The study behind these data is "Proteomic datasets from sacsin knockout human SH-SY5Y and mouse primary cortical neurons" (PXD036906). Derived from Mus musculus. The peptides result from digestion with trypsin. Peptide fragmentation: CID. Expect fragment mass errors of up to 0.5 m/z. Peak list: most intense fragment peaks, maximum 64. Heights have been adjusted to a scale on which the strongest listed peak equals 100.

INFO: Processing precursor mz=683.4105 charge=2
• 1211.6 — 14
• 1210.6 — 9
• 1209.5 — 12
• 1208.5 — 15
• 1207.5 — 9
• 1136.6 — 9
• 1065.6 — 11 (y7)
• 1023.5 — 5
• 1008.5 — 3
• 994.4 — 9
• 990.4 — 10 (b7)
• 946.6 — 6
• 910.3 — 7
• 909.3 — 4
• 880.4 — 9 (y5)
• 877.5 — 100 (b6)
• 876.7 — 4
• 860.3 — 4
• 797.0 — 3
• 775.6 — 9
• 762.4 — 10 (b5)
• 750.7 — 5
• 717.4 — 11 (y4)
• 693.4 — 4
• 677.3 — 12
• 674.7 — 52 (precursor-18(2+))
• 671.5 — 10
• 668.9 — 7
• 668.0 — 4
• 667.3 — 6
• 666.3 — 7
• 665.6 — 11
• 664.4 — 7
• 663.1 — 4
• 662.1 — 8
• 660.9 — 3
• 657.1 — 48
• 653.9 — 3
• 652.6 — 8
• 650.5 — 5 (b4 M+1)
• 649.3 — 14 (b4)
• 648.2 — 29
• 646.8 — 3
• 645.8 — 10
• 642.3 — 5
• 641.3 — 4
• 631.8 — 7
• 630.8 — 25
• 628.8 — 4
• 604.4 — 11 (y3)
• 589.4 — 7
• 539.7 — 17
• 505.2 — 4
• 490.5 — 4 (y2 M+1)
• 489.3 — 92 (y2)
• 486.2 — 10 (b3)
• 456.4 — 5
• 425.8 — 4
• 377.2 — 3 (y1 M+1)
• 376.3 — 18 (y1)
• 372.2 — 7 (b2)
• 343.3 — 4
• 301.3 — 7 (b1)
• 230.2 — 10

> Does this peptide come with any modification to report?
Yes - a TMT 6/10/11-plex tag on the N-terminus and a TMT 6/10/11-plex tag on K8.

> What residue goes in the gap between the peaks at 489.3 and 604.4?
The spacing of 115.1 matches aspartate (D), whose residue mass is 115.0.

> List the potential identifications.
(tmt)-AANYLDIK(tmt), high, 99%

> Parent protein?
S-phase kinase-associated protein 1 (Skp1, Q9WTX5), residues 106 to 113.